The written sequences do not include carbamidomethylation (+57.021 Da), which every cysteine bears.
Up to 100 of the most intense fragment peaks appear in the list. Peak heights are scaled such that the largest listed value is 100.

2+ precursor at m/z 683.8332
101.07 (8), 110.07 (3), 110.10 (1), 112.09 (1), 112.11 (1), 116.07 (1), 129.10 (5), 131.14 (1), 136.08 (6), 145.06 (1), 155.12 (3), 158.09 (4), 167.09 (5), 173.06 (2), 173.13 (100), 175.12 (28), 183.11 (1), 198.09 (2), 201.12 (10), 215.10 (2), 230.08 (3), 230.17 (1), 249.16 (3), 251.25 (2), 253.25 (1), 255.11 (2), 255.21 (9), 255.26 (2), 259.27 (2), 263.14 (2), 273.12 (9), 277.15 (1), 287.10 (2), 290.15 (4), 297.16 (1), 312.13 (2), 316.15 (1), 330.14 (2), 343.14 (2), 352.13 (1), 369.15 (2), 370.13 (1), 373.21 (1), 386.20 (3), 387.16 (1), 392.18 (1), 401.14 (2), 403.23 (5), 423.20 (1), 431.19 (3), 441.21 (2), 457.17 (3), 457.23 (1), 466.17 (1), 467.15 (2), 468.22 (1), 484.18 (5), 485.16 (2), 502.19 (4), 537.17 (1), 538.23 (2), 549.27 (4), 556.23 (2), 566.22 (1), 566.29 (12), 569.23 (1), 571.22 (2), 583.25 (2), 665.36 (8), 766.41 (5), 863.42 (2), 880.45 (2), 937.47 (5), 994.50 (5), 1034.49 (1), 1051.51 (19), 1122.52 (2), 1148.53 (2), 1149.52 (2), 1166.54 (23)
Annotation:
175.12	y1 +R
290.15	y2 +D
403.23	y3 +L
566.29	y4 +Y
665.36	y5 +V
766.41	y6 +T
880.45	y7 +N
937.47	y8 +G
994.50	y9 +G
1051.51	y10 +G
1166.54	y11 +D
201.12	b2 +TV
316.15	b3 +D
158.09	y1-NH3
273.12	y2-NH3
386.20	y3-NH3
549.27	y4-NH3
863.42	y7-NH3
1034.49	y10-NH3
1148.53	y11-H2O
1149.52	y11-NH3
183.11	b2-H2O
583.25	b7-H2O
173.13	a2
145.06	internal DG-CO
173.06	internal DG
215.10	internal VD
230.08	internal DGG
249.16	internal YL-CO
263.14	internal VY
277.15	internal YL
287.10	internal DGGG
330.14	internal GGNT
392.18	internal YLD
112.09	imm(R-NH3)
136.08	imm(Y)
Proposed peptides:
1. TVDGGGNTVYLDR (near certain)
Modifications: none
Monoisotopic mass: 1365.6525 Da
Precursor mass error: -0.4 ppm
Bond coverage: 11 of 12
Peptide ends: one end was not made by the enzyme

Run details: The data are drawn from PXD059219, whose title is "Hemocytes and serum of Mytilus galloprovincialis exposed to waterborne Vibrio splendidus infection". Biological source: Mytilus galloprovincialis. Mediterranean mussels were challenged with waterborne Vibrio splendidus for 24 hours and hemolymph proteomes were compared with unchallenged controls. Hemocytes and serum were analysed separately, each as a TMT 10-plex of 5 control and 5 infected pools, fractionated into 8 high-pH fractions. The sample: run type: fraction series; material: hemocytes; tmt mix: 5 control and 5 Vibrio splendidus infected pools; fraction: high pH fraction 1. Protein digestion was performed with trypsin. Instrument | LTQ Orbitrap Elite.